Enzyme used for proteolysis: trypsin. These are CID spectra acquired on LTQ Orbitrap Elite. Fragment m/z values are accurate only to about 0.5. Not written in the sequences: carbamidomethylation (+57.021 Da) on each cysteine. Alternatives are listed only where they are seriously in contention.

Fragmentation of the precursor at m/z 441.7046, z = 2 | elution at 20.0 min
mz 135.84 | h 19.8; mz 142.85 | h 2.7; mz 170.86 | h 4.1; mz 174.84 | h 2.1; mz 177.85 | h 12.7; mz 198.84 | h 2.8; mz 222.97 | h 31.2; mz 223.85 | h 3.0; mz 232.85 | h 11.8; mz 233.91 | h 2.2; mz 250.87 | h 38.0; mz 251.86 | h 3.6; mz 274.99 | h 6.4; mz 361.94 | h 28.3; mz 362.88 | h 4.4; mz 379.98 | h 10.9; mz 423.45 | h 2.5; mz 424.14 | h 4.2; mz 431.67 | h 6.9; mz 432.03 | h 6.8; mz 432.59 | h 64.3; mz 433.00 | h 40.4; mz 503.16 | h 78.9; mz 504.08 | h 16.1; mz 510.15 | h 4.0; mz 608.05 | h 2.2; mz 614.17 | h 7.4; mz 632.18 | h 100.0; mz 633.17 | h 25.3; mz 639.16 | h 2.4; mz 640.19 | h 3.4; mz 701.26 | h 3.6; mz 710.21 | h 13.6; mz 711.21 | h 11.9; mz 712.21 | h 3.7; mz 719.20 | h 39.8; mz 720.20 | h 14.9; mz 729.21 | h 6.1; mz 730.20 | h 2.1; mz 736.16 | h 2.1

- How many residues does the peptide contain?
  The peptide is 8 residues long.

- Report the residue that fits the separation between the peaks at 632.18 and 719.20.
  A residue mass of 87.03, that of serine (S), matches the observed gap of 87.02.

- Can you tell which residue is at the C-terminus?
  Lysine, symbol K.

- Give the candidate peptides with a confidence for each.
  YSEPMGAK
Estimated confidence: confident, 99%
Close rivals: none in contention

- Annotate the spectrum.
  [(222.97, "a2+"), (232.85, "b2-H2O+"), (250.87, "b2+"), (274.99, "y3+"), (361.94, "b3-H2O+"), (362.88, "b3-H2O+ isotope"), (379.98, "b3+"), (432.59, "parent-H2O++"), (503.16, "y5+"), (504.08, "y5+ isotope"), (608.05, "b5+"), (614.17, "y6-H2O+"), (632.18, "y6+"), (633.17, "y6+ isotope"), (701.26, "y7-H2O+"), (719.20, "y7+"), (720.20, "y7+ isotope"), (736.16, "b7+")]

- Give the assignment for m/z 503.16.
  The peak at m/z 503.16 belongs to y5+, i.e. the last 5 residues (PMGAK), charge 1+.

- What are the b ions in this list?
  b2, b3, b5 and b7.

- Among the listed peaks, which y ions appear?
  y3, y5, y6 and y7.